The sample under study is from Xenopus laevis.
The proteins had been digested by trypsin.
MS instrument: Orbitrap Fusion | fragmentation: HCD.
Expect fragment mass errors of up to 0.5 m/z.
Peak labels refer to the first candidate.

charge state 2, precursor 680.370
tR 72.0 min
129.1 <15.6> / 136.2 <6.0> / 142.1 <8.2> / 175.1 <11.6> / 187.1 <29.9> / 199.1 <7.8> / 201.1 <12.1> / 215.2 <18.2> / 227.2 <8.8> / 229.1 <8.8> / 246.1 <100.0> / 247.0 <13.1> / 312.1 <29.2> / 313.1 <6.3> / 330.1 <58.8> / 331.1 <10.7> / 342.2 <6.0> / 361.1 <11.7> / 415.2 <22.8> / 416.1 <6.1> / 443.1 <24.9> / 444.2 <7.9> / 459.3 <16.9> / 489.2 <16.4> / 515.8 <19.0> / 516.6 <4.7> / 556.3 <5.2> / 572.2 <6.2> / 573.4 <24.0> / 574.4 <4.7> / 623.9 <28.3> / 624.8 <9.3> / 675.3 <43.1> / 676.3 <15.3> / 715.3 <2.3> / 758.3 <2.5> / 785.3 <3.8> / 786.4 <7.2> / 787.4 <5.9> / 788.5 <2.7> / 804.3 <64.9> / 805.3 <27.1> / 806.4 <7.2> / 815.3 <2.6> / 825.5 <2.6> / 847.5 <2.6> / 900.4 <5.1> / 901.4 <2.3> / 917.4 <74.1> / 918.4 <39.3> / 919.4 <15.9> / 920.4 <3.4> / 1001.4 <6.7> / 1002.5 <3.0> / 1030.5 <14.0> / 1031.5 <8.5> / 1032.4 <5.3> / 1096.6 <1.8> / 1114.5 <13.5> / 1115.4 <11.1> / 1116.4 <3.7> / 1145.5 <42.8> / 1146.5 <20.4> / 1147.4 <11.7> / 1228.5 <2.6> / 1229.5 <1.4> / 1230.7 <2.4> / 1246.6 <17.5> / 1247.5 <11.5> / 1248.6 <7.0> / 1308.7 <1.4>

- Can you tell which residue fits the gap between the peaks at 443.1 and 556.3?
  The gap comes to 113.2. The residue that fits is leucine or isoleucine (L/I), residue mass 113.1.

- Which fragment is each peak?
  246.1 = y2, 917.4 = y7, 804.3 = y6, 330.1 = b3, 675.3 = y5, 1145.5 = y9, 918.4 = y7 M+1, 187.1 = a2, 312.1 = b3-H2O, 623.9 = y10^2, 805.3 = y6 M+1, 443.1 = b4, 573.4 = y9^2, 415.2 = a4, 1146.5 = y9 M+1, 515.8 = y8^2, 215.2 = b2, 1246.6 = y10, 459.3 = y7^2, 489.2 = y4, 676.3 = y5 M+1, 1030.5 = y8, 1114.5 = b9, 361.1 = y3, 175.1 = y1, 1247.5 = y10 M+1, 1115.4 = b9 M+1, 229.1 = y2-NH3, 1031.5 = y8 M+1, 444.2 = b4 M+1, 786.4 = y6-H2O, 556.3 = b5, 900.4 = y7-NH3, 1228.5 = y10-H2O, 901.4 = y7-NH3 M+1, 1096.6 = b9-H2O

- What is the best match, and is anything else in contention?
  ITDILEWKDAR
Reliability: 99%
Not ruled out: nothing close

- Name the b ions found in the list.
  b2, b3, b4, b5 and b9.